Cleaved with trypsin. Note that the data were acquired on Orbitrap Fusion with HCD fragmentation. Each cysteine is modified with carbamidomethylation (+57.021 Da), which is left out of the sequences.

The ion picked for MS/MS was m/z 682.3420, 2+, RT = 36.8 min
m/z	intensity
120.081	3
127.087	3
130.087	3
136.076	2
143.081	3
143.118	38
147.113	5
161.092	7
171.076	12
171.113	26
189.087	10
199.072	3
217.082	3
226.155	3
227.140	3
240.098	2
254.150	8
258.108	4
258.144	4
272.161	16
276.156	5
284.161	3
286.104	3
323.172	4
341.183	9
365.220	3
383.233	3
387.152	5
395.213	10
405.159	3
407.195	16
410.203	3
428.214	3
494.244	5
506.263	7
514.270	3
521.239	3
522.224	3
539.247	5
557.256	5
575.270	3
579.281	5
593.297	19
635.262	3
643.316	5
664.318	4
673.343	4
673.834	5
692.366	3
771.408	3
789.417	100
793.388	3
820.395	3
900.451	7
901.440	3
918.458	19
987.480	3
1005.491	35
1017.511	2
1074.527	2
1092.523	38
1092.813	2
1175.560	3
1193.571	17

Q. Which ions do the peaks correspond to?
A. y1 +K (147.11) | y2 +E (276.16) | y3 +M (407.20) | y4 +V (506.26) | y5 +S (593.30) | y6 +V (692.37) | y7 +P (789.42) | y7^2+ (395.21) | y8 +E (918.46) | y9 +S (1005.49) | y10 +S (1092.52) | y11 +T (1193.57) | b2 +GL (171.11) | b3 +T (272.16) | b6 +SSE (575.27) | y1-17 (130.09) | y2-18 (258.14) | y7-18 (771.41) | y8-18 (900.45) | y8-17 (901.44) | y9-18 (987.48) | y9-18^2+ (494.24) | y11-18 (1175.56) | b3-18 (254.15) | b4-18 (341.18) | b5-18 (428.21) | b6-18 (557.26) | a2 (143.12) | prec-18^2+ (673.34) | prec-17^2+ (673.83) | internal-TS-28 (161.09) | internal-TS-18 (171.08) | internal-TS (189.09) | internal-SE-18 (199.07) | internal-SE (217.08) | internal-PVS (284.16) | internal-TSSE (405.16) | internal-PVSVM (514.27) | internal-PVSVME (643.32)

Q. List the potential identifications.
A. {"GLTSSEPVSVMEK": 0.99}